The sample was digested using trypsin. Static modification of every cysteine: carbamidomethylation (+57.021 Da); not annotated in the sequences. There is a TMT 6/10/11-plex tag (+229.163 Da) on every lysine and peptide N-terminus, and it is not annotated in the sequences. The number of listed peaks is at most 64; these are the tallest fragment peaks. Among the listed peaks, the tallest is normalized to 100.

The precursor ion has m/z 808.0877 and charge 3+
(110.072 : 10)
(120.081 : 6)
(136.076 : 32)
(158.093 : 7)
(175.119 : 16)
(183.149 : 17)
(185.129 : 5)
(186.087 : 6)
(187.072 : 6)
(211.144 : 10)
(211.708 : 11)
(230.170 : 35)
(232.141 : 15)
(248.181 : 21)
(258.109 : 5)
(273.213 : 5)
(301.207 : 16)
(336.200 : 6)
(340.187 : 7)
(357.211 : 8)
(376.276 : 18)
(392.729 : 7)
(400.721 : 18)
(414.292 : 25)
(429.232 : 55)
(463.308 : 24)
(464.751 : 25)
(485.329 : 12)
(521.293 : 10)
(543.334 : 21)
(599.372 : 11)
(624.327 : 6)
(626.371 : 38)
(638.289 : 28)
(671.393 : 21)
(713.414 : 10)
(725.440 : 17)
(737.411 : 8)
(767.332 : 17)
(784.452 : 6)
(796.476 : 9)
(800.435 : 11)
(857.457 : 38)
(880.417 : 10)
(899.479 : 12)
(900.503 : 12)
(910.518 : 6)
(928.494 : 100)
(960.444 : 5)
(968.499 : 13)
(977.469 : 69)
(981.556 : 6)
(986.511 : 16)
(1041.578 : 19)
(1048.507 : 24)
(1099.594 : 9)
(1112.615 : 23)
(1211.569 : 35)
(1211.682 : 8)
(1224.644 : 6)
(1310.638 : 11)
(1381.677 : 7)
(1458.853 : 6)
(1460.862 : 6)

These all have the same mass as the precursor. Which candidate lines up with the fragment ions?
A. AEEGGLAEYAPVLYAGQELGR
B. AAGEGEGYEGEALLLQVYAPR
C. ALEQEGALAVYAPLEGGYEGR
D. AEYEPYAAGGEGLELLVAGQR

C fits best. Compare the matched b and y ions: 5 for A, 2 for B, 20 for C and 2 for D.

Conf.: very high, 99%
Labelled peaks: 136.08 (imm Y), 158.09 (y1-NH3), 175.12 (y1), 183.15 (internal-PL-CO), 185.13 (internal-AL), 187.07 (internal-EG), 211.14 (internal-PL), 230.17 (cleaved tag), 232.14 (y2), 258.11 (internal-EQ), 273.21 (a1), 301.21 (b1), 340.19 (internal-PLE), 414.29 (b2), 543.33 (b3), 638.29 (y6), 671.39 (b4), 767.33 (y7), 800.44 (b5), 857.46 (b6), 880.42 (y8), 900.50 (a7), 928.49 (b7), 960.44 (y9-NH3), 977.47 (y9), 1041.58 (b8), 1048.51 (y10), 1112.62 (b9), 1211.57 (y11), 1211.68 (b10), 1310.64 (y12), 1381.68 (y13)